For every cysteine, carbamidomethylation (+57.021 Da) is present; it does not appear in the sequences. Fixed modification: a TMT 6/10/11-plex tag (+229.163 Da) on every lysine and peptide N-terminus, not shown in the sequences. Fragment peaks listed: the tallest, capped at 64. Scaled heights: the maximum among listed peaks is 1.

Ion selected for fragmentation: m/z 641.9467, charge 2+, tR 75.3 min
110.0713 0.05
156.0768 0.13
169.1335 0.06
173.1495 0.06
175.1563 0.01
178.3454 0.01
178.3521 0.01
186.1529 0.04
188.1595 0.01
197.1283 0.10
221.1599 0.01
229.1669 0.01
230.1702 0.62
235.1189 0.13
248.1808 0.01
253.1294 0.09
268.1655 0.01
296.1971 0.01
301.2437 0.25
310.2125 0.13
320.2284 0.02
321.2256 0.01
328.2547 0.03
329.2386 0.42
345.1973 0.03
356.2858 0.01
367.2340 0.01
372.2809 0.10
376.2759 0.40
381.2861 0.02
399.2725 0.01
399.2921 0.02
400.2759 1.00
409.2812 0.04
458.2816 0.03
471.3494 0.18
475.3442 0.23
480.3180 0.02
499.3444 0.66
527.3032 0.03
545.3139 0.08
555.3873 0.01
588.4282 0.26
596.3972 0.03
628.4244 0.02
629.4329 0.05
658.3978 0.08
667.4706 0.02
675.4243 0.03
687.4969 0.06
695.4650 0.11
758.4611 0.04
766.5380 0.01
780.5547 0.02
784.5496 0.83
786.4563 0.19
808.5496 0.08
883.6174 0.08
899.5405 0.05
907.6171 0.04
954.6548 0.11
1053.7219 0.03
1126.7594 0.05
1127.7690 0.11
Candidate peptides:
1) VAVPVLVK (confidence 99%)
Chemical formula: C56[13C]8H113N11[15N]2O13; Mass error: -0.1 ppm; Measured neutral mass: 1281.879 Da
Assigned peaks: {"169.13": "int(VP-CO)", "197.13": "int(VP)", "230.17": "intact tag", "268.17": "int(AVP)", "296.20": "int(VPV)", "301.24": "a_1", "310.21": "int(PVL)", "329.24": "b_1", "367.23": "int(AVPV)", "372.28": "a_2", "376.28": "y_1", "400.28": "b_2", "409.28": "int(VPVL)", "471.35": "a_3", "475.34": "y_2", "499.34": "b_3", "588.43": "y_3", "596.40": "b_4", "667.47": "a_5", "687.50": "y_4", "695.47": "b_5", "780.55": "a_6", "784.55": "y_5", "808.55": "b_6", "883.62": "y_6", "907.62": "b_7", "954.65": "y_7"}

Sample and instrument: Organisms in this study: Homo sapiens and Mus musculus. The study profiles proteome, phosphoproteome and enriched kinome of estrogen receptor-positive breast cancer patient-derived xenograft tumors, including ESR1 fusion-driven models, to find kinase reprogramming that could be targeted. Tumors were compared in multiplexed TMT experiments with deep fractionation and by targeted kinobead assays. Experimental condition: material: patient-derived xenograft tumor; clinical group: ER-positive breast cancer; fraction: 04. The protease used was trypsin. For these measurements the instrument was LTQ Orbitrap and fragmentation was done by HCD.